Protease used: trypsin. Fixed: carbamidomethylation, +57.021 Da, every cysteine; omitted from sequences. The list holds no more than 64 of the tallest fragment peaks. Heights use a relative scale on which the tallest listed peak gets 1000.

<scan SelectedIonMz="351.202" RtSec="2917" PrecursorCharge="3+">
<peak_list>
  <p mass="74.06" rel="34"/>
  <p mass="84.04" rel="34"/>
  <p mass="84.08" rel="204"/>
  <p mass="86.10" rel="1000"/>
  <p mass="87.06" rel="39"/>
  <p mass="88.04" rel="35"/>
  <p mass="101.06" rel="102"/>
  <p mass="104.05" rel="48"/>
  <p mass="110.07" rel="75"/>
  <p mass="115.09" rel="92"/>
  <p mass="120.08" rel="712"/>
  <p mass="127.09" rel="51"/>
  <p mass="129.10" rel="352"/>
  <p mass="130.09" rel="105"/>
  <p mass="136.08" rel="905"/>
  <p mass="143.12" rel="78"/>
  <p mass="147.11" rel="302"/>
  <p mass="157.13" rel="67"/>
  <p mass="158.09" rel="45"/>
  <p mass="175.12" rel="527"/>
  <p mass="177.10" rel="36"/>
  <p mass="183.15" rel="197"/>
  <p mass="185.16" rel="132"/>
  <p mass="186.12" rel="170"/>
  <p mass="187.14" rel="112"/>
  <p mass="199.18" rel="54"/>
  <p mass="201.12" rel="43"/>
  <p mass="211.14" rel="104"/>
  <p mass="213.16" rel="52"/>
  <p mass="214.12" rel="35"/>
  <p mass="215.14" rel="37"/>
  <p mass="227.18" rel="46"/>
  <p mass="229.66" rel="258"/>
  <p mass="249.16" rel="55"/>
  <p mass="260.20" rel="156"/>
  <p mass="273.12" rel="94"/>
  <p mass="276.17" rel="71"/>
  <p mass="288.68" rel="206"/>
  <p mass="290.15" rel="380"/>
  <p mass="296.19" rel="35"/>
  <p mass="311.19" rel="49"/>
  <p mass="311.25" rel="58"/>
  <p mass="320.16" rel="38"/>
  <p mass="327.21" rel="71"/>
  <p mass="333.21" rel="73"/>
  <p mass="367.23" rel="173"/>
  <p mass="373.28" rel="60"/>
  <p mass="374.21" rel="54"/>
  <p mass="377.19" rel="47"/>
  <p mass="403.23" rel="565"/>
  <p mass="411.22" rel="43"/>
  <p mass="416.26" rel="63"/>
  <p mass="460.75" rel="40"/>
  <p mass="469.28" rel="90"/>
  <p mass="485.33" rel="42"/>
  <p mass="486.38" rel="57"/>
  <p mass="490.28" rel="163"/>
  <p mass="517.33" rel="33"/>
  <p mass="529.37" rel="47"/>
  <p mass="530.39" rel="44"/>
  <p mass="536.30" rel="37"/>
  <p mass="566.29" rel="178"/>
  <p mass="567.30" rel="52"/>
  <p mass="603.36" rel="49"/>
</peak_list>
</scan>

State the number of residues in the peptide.
Length: 8 residues.

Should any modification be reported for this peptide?
Negative.

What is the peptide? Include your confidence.
FKPIYIDR
Confidence: 98%

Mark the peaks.
175.12: y1, 290.15: y2, 403.23: y3, 566.29: y4, 276.17: b2, 158.09: y1-NH3, 273.12: y2-NH3, 469.28: b4-NH3, 183.15: internal-PI-CO, 211.14: internal-PI, 374.21: internal-PIY, 84.08: immonium K-NH3, 86.10: immonium L/I, 88.04: immonium D, 120.08: immonium F, 136.08: immonium Y

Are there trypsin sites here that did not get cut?
No missed sites.

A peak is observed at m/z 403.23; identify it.
Ion: y3. m/z: 403.23. Corresponds to the last 3 residues (IDR), charge 1+.